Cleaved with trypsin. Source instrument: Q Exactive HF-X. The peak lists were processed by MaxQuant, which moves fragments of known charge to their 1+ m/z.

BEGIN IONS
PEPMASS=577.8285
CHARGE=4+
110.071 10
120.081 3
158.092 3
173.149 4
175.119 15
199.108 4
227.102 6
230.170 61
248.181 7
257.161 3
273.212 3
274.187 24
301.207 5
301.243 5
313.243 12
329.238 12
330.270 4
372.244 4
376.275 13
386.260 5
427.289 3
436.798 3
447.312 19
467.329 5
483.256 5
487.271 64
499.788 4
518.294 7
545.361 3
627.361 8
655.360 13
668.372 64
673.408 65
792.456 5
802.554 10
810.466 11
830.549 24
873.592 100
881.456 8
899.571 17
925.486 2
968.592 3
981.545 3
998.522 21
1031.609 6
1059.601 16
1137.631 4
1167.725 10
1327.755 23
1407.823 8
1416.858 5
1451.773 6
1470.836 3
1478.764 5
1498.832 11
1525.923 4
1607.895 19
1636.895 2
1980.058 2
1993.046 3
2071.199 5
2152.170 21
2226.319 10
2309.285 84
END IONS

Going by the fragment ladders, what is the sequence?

Precursor (4+) at m/z 577.8285: neutral mass 2307.285 Da.

y ladder, read from the C-terminal end, beginning with water plus a proton (19.018):
y1 376.275: +357.257 = K(+229.16)
y2 447.312: +71.037 = A
y4 673.408: +226.096 = a gap, perhaps E + P
y5 810.466: +137.058 = H
y6 1167.725: +357.259 = K(+229.16)
y7 1327.755: +160.030 = C(+57.02)
y 1980.058: +652.303 = residues left unassigned
From the last y ion up to MH+: 328.23 = V with the terminal +229.16

b-ion ladder, read starting at the N-terminus, from a single proton (1.007):
b1 329.238: +328.231 = V with the terminal +229.16
b2 386.260: +57.022 = G
b4 830.549: +444.289 = a gap, perhaps K(+229.16) + S
b5 981.545: +150.996 = C(+47.98)
b7 1498.832: +517.287 = a gap, perhaps C(+57.02) + K(+229.16)

These singly charged ions give only part of the sequence: (tmt)-VG<gap 444.289>C(triox)C(cam)K(tmt)H<gap 226.096>AK(tmt).

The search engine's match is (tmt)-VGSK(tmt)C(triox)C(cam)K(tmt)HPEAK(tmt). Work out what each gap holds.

The gap of 444.289 is SK(tmt), calculated 444.290.
The gap of 226.096 is PE, calculated 226.095.
Its calculated mass is 2307.285 Da, and the precursor gives 2307.285.

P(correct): 0.90
Annotated peaks: 376.275 [y1] | 447.312 [y2] | 673.408 [y4] | 810.466 [y5] | 1167.725 [y6] | 1327.755 [y7] | 1980.058 [y11] | 329.238 [b1] | 386.260 [b2] | 830.549 [b4] | 981.545 [b5] | 1498.832 [b7] | 792.456 [y5-H2O] | 301.243 [a1] | 802.554 [a4] | 1470.836 [a7] | 110.071 [immonium H] | 230.170 [intact tag]